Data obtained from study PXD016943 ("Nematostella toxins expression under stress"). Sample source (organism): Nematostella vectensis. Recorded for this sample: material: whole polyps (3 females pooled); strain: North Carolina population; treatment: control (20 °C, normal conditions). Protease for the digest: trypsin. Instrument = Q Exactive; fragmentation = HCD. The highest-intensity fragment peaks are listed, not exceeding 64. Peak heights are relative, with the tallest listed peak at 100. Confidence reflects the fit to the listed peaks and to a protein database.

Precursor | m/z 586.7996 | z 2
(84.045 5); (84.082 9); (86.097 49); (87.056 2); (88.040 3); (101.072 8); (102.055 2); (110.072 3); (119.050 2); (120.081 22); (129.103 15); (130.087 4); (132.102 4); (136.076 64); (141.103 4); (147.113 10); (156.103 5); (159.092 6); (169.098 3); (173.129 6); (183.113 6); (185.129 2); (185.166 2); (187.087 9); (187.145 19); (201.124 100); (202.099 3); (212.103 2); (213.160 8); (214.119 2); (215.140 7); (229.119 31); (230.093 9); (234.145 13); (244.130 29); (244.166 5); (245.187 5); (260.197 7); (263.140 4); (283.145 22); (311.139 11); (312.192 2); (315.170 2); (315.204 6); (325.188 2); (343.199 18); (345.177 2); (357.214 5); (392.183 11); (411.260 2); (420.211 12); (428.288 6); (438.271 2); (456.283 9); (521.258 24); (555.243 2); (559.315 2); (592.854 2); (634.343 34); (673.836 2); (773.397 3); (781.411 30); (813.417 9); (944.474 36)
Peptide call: DIYFITGESK (confidence 0.99)
Mass error: +7.3 ppm | Measured neutral mass: 1171.585 Da | Residues the ladder does not order: D1-I2, G7-E8
Peak assignments: 84.05 Imm-E-18 | 84.08 Imm-K-17 | 86.10 Imm-L/I | 88.04 a(1) | 102.06 Imm-E | 120.08 Imm-F | 129.10 y(1)-18 | 130.09 y(1)-17 | 136.08 Imm-Y | 147.11 y(1) | 187.15 internal-IT-28 | 201.12 a(2) | 215.14 internal-IT | 229.12 b(2) | 234.15 y(2) | 283.15 internal-YF-28 | 311.14 internal-YF | 345.18 y(3)-18 | 392.18 b(3) | 420.21 y(4) | 521.26 y(5) | 634.34 y(6) | 781.41 y(7) | 944.47 y(8)